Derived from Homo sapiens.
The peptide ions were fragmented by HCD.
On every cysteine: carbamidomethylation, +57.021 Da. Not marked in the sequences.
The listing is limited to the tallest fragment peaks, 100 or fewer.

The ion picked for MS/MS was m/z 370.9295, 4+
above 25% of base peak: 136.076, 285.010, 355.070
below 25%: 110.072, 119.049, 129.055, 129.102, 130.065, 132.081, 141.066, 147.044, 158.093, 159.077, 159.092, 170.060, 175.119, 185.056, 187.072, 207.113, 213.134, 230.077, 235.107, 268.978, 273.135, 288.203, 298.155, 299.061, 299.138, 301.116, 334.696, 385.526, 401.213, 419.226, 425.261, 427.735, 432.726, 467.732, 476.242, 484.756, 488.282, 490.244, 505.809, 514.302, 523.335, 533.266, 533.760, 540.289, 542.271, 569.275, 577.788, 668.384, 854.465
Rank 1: YYADNWKDHLR, confident
Modifications: none | Molecular formula: C68H93N19O19 | Intensity explained: 66% | Organism: Homo sapiens | Order not shown by the fragments: none
Ion assignments:
175.119  y1
288.203  y2
425.261  y3
213.134  y3^2
540.289  y4
668.384  y5
334.696  y5^2
854.465  y6
427.735  y6^2
484.756  y7^2
542.271  y8^2
577.788  y9^2
385.526  y9^3
158.093  y1-17
419.226  y6-17^2
476.242  y7-17^2
533.266  y8-18^2
533.760  y8-17^2
569.275  y9-17^2
299.138  a2
159.077  int(AD-28)
187.072  int(AD)
207.113  int(YA-28)
230.077  int(DN)
235.107  int(YA)
301.116  int(ADN)
110.072  imm. H
136.076  imm. Y
159.092  imm. W